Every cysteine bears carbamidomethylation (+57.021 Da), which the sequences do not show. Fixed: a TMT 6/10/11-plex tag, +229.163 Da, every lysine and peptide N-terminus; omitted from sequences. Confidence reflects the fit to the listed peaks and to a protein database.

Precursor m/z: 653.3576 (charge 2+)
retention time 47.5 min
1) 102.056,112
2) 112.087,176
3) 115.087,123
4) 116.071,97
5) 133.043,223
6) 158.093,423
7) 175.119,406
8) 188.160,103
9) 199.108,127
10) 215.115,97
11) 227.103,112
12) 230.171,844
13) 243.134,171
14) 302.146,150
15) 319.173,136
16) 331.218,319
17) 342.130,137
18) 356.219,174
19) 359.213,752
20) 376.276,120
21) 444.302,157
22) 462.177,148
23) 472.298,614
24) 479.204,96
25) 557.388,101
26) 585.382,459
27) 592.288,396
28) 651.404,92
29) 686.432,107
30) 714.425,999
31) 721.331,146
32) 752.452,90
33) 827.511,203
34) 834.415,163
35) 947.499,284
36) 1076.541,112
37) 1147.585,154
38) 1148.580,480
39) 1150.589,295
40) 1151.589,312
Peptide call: ELIELCSGR, 99%
Calculated monoisotopic mass: 1304.6961 Da | Backbone bonds with an ion: 7 of 8 | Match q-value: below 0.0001 | Protein: Myomesin-3 (Myom3, A2ABU4) | Residues: 144-152 | Protein's organism: Mus musculus
Marked peaks:
* 102.056 = immonium E
* 112.087 = immonium R-NH3
* 133.043 = immonium C(cam)
* 158.093 = y1-NH3
* 175.119 = y1
* 215.115 = y2-NH3
* 230.171 = intact tag
* 243.134 = IE internal
* 302.146 = y3-NH3
* 319.173 = y3
* 331.218 = a1
* 356.219 = LIE internal
* 359.213 = b1
* 444.302 = a2
* 462.177 = y4-NH3
* 472.298 = b2
* 479.204 = y4
* 557.388 = a3
* 585.382 = b3
* 592.288 = y5
* 686.432 = a4
* 714.425 = b4
* 721.331 = y6
* 827.511 = b5
* 834.415 = y7
* 947.499 = y8

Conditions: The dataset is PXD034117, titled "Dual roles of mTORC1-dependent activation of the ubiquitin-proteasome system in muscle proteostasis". The sample analysed here came from Mus musculus. The sample: material: skeletal muscle. Digestion: trypsin. Measurements were performed with Q Exactive HF as the instrument.